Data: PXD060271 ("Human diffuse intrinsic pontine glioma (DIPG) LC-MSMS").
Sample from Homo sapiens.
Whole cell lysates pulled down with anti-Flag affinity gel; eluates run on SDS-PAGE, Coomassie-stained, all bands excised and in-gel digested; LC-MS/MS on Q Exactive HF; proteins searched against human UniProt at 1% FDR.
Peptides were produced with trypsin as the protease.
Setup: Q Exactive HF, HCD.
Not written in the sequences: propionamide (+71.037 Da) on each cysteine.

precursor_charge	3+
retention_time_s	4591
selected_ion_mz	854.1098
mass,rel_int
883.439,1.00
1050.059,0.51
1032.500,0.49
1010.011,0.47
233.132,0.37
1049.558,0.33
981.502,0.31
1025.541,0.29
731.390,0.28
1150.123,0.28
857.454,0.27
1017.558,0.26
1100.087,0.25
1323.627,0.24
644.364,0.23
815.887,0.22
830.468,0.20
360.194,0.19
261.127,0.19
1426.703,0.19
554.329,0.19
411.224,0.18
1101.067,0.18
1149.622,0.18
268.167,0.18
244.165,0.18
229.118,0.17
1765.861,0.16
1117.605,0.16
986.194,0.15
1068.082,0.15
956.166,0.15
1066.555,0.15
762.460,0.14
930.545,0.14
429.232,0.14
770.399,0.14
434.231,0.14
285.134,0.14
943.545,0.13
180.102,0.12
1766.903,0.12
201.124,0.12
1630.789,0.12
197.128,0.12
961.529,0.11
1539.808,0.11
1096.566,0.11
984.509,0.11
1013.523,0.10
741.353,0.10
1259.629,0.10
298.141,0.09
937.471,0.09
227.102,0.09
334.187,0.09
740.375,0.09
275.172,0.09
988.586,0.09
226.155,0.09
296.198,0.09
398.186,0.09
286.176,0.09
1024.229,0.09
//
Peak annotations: 275.17 (y2 +QK) | 857.45 (y7) | 1025.54 (y9 +PA) | 1096.57 (y10 +A) | 1426.70 (y14) | 770.40 (y15 2+ +I) | 1765.86 (y17 +PE) | 883.44 (y17 2+) | 981.50 (y19 2+ +PV) | 1010.01 (y20 2+ +G) | 1066.56 (y21 2+ +L) | 229.12 (b2 +LD) | 429.23 (b4 +VT) | 411.22 (b4-H2O) | 201.12 (a2) | 268.17 (int LGP) | 298.14 (int EAP)
Leading candidate: LDVTLGPVPEIGGSEAPAPQNKDQK, probability 90%
Modifications: none
Theoretical neutral mass: 2559.3180 Da
Precursor error: -4.1 ppm
Bonds covered: 11 of 24
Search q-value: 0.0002
Organism: Homo sapiens
Order not fixed by the main ion series: L1-D2, V3-T4, P7-V8, P9-E10, G12-E15, P17-A18, P19-D23, Q24-K25